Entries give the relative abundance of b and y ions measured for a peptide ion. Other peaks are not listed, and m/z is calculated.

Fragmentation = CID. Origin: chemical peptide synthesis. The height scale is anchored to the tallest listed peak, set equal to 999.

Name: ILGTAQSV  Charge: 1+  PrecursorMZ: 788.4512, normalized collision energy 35
227.18 5 b2
284.20 10 b3
333.18 212 y3
385.24 78 b4
404.21 124 y4
456.28 292 b5
505.26 95 y5
562.28 608 y6
584.34 999 b6
671.37 599 b7
675.37 94 y7

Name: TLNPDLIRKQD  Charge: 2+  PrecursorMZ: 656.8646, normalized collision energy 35
215.14 67 b2
262.10 32 y2
329.18 69 b3
330.20 31 y5^2
386.74 48 y6^2
390.20 37 y3
426.23 38 b4
444.25 67 y7^2
462.27 5 b8^2
492.78 557 y8^2
526.32 52 b9^2
541.26 344 b5
546.30 152 y4
549.80 999 y9^2
590.35 596 b10^2
606.34 94 y10^2
659.38 15 y5
767.43 31 b7
772.47 269 y6
887.49 66 y7
923.53 66 b8
984.55 935 y8
1051.63 149 b9
1098.59 168 y9
1179.68 4 b10

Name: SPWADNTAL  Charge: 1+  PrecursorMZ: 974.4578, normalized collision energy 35
304.19 3 y3
371.17 179 b3
418.23 10 y4
442.21 268 b4
533.26 24 y5
557.24 621 b5
604.29 111 y6
671.28 391 b6
772.33 999 b7
790.37 500 y7
843.36 893 b8
887.43 72 y8

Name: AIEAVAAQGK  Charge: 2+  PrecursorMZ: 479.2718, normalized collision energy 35
147.11 7 y1
185.13 312 b2
204.13 117 y2
237.64 2 y5^2
287.17 19 y6^2
314.17 220 b3
332.19 223 y3
385.21 378 b4
387.21 229 y8^2
403.23 479 y4
443.75 33 y9^2
474.27 400 y5
484.28 40 b5
555.31 371 b6
573.34 427 y6
626.35 201 b7
644.37 496 y7
754.41 135 b8
773.42 999 y8
811.43 33 b9
886.50 2 y9

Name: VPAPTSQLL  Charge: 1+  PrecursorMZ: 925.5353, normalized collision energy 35
268.17 12 b3
365.22 6 b4
373.24 9 y3
460.28 20 y4
466.27 46 b5
553.30 50 b6
561.32 10 y5
658.38 999 y6
681.36 276 b7
729.41 202 y7
794.44 677 b8
826.47 220 y8

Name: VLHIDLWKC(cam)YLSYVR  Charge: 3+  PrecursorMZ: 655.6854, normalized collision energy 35
213.16 14 b2
232.15 1 b4^2
262.64 2 y4^2
274.19 13 y2
319.19 5 y5^2
346.21 1 b6^2
350.22 158 b3
437.25 80 y3
439.25 7 b7^2
463.30 52 b4
480.73 100 y7^2
503.30 10 b8^2
524.28 282 y4
544.78 118 y8^2
578.33 94 b5
583.31 122 b9^2
637.37 337 y5
637.82 337 y9^2
664.84 29 b10^2
691.41 68 b6
694.36 197 y10^2
721.39 178 b11^2
751.88 350 y11^2
764.90 58 b12^2
800.43 168 y6
808.42 559 y12^2
846.43 15 b13^2
876.95 999 y13^2
877.49 999 b7
895.97 21 b14^2
933.49 22 y14^2
960.46 221 y7
1005.59 75 b8
1088.56 22 y8
1165.62 11 b9
1274.64 3 y9
1328.68 3 b10
1387.72 2 y10
1441.77 1 b11
1502.75 3 y11
1691.86 1 b13